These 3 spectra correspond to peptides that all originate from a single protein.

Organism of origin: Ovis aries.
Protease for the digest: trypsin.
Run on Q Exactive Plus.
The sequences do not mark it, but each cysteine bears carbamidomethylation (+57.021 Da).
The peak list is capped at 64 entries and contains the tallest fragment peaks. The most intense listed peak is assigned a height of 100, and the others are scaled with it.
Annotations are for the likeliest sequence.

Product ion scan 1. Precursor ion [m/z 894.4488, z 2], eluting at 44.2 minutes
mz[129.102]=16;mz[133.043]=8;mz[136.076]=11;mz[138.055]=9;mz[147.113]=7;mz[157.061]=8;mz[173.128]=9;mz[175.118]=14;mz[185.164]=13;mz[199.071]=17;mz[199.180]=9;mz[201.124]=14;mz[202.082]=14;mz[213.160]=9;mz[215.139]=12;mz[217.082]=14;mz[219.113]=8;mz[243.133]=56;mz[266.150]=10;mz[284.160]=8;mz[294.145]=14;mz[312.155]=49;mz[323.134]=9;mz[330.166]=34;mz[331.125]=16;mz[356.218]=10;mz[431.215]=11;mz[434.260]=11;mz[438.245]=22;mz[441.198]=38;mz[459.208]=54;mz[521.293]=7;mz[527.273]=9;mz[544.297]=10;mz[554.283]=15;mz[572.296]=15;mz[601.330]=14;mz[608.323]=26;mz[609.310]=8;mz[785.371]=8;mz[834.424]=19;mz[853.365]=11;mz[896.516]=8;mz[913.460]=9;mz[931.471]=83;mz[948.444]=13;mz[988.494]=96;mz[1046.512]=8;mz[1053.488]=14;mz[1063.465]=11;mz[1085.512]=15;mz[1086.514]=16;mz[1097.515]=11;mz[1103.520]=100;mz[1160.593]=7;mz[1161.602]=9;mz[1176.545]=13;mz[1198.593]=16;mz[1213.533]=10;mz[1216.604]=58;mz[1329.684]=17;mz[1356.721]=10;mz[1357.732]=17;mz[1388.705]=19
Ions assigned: 129.102 -> y1-H2O, 147.113 -> y1, 173.128 -> internal-SL-CO, 199.071 -> b2-H2O, 201.124 -> internal-SL, 215.139 -> internal-LE-CO, 217.082 -> b2, 243.133 -> internal-LE, 312.155 -> b3-H2O, 330.166 -> b3, 356.218 -> internal-LEI, 431.215 -> a4, 434.260 -> y4, 441.198 -> b4-H2O, 459.208 -> b4, 521.293 -> y5, 544.297 -> a5, 554.283 -> b5-H2O, 572.296 -> b5, 608.323 -> y6, 834.424 -> y8, 913.460 -> y9-H2O, 931.471 -> y9, 988.494 -> y10, 1085.512 -> y11-H2O, 1086.514 -> y11-H2O M+1, 1103.520 -> y11, 1198.593 -> y12-H2O, 1216.604 -> y12, 1329.684 -> y13
Best hit: ESLEIIDGPPESSSSLK
Chance of being right: 0.99
Next best: none found

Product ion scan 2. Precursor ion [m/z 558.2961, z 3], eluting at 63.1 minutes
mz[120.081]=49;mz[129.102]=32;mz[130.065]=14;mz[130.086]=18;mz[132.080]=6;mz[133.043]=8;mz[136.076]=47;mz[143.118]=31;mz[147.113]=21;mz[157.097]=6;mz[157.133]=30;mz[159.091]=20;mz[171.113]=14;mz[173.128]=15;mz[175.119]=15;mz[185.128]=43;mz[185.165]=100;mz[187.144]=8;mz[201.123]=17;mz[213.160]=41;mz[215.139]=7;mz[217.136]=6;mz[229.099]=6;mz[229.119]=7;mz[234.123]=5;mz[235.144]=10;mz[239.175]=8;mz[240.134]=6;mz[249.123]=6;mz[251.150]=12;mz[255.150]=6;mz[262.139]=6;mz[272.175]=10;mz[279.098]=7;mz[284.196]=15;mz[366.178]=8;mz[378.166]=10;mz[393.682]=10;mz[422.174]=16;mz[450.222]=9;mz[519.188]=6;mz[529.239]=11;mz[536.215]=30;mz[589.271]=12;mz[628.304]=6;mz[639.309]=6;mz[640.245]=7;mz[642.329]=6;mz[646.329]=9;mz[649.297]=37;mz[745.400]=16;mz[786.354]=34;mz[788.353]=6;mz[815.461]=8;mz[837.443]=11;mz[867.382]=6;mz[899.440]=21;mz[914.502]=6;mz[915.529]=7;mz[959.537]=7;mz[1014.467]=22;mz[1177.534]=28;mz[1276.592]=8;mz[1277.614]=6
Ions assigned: 129.102 -> y1-H2O, 130.086 -> y1-NH3, 133.043 -> C(cam) immonium, 136.076 -> Y immonium, 143.118 -> internal-AV-CO, 147.113 -> y1, 157.133 -> internal-LA-CO, 171.113 -> internal-AV, 185.128 -> internal-LA, 185.165 -> a2, 201.123 -> internal-DL-CO, 213.160 -> b2, 229.119 -> internal-DL, 251.150 -> internal-LH, 262.139 -> y2, 279.098 -> internal-YD, 284.196 -> internal-VLA, 366.178 -> internal-DLH, 378.166 -> internal-VYD, 393.682 -> y6(2+), 422.174 -> y3, 450.222 -> y7(2+), 519.188 -> y4-NH3, 529.239 -> internal-YDLH, 536.215 -> y4, 589.271 -> y9(2+), 649.297 -> y5, 786.354 -> y6, 899.440 -> y7, 1014.467 -> y8, 1177.534 -> y9, 1276.592 -> y10
Best hit: IVLAVYDLHLNCDK
Chance of being right: 0.99
Next best: none found

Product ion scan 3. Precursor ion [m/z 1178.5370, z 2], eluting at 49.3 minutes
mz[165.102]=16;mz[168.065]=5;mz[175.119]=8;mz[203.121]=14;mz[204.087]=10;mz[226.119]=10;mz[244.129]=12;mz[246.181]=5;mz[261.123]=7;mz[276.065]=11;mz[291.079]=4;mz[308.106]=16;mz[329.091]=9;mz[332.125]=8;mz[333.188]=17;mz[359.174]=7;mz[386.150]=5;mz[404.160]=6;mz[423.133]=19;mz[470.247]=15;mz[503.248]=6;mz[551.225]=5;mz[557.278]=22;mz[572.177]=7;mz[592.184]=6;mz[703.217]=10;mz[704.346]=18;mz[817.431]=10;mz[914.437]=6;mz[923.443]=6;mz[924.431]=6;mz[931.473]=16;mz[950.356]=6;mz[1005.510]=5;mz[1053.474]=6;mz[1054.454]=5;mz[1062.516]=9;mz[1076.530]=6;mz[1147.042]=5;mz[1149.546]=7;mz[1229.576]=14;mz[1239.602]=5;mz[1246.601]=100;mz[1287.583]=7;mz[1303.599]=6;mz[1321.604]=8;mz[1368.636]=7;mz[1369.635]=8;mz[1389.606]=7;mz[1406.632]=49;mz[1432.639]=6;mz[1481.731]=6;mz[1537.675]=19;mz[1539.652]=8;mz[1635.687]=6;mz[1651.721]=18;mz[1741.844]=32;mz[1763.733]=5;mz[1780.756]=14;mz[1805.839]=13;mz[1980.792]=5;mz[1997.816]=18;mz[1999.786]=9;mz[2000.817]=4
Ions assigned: 246.181 -> y2, 308.106 -> b2, 423.133 -> b3, 551.225 -> b4, 924.431 -> b7, 1005.510 -> y9-CH4SO, 1053.474 -> b8, 1239.602 -> y11-CH4SO, 1287.583 -> b10, 1303.599 -> y11, 1432.639 -> y12, 1481.731 -> y13-CH4SO, 1635.687 -> b13, 1741.844 -> y15-CH4SO, 1805.839 -> y15, 1980.792 -> b16-NH3, 1997.816 -> b16
Best hit: FCDKPYLEYASCTNTM[+15.9949]IVK
Chance of being right: 0.99
Next best: none found

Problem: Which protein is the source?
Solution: CUB domain-containing protein (JEQ12_011725, A0A836CSK9).

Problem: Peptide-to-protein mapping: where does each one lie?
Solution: IVLAVYDLHLNCDK (183-196), ESLEIIDGPPESSSSLK (197-213), FCDKPYLEYASCTNTMIVK (214-232).

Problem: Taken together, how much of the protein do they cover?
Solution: 50 of 252 amino acid residues (20%).